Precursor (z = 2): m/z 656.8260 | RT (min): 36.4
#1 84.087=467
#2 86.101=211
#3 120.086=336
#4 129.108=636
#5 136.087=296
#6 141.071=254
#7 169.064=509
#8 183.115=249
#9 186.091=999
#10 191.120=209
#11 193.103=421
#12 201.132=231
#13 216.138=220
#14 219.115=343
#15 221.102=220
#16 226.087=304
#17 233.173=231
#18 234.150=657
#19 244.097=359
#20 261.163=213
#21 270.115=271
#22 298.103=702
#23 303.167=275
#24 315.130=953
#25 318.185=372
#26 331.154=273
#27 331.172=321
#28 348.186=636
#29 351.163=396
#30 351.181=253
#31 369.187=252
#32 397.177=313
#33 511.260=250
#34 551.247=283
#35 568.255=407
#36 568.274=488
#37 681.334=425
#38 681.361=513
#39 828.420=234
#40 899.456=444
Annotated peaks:
y2 234.150
y3 348.186
y4 511.260
y5 568.274
y6 681.361
y7 828.420
y8 899.456
b2 186.091
b3 315.130
y2-H2O 216.138
y3-NH3 331.154
y5-NH3 551.247
b2-NH3 169.064
b3-NH3 298.103
b4-NH3 397.177
internal AF-CO 191.120
internal AF 219.115
internal NE-H2O 226.087
internal NE 244.097
internal FL 261.163
internal VAF 318.185
Peptide matches:
- ANEVAFLGYNSK, probability 99%
Modified residues: none
Calculated monoisotopic mass: 1311.6459 Da
Matched intensity: 60%
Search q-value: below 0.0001

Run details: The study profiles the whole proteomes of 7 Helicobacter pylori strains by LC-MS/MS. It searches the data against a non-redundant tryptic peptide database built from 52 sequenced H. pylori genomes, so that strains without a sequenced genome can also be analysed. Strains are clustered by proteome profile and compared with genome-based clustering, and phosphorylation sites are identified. Sample details: organism: Helicobacter pylori. The digest was prepared with trypsin.